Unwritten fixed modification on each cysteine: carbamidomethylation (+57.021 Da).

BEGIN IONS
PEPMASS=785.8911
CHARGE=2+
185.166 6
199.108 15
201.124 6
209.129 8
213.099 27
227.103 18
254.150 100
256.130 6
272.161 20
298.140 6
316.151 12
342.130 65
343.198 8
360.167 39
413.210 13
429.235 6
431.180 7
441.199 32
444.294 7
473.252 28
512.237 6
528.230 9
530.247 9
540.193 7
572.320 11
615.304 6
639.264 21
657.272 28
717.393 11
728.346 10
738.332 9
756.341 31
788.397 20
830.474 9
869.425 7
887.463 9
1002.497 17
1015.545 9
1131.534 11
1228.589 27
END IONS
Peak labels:
* 213.099 = y2 +GH
* 360.167 = y3 +F
* 473.252 = y4 +I
* 572.320 = y5 +V
* 788.397 = y7 +SE
* 887.463 = y8 +V
* 1002.497 = y9 +D
* 1131.534 = y10 +E
* 1228.589 = y11 +P
* 272.161 = b3 +ATV
* 343.198 = b4 +A
* 254.150 = b3-H2O
* 199.108 = internal PE-CO
* 201.124 = internal TV
* 227.103 = internal PE
* 298.140 = internal APE
* 316.151 = internal VSE
* 342.130 = internal PED
* 429.235 = internal SEVI
* 431.180 = internal EDVS
* 441.199 = internal PEDV
* 528.230 = internal PEDVS
* 657.272 = internal PEDVSE
Likeliest peptide: ATVAPEDVSEVIFGH (prob. 99%)
Calculated monoisotopic mass: 1569.7675 Da | Error: +0.1 ppm | Share of listed intensity explained: 75% | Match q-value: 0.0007 | Protein match: Acetyl-CoA acetyltransferase, cytosolic (ACAT2, Q9BWD1) | Protein positions: 45-59 | Species: Homo sapiens | Measured neutral mass: 1569.768 Da | Specificity: one end was not made by the enzyme | Residues the ladder does not order: A1-V3, S9-E10, G14-H15

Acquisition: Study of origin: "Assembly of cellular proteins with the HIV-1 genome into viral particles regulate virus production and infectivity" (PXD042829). Sample from Homo sapiens. Conditions of this sample: strain: SupT1; material: whole-cell lysate; dataset: whole-cell proteome. Protein cleavage by trypsin. Spectra were acquired on Q Exactive. Fragments with a clear isotope pattern were recalculated as singly charged ions.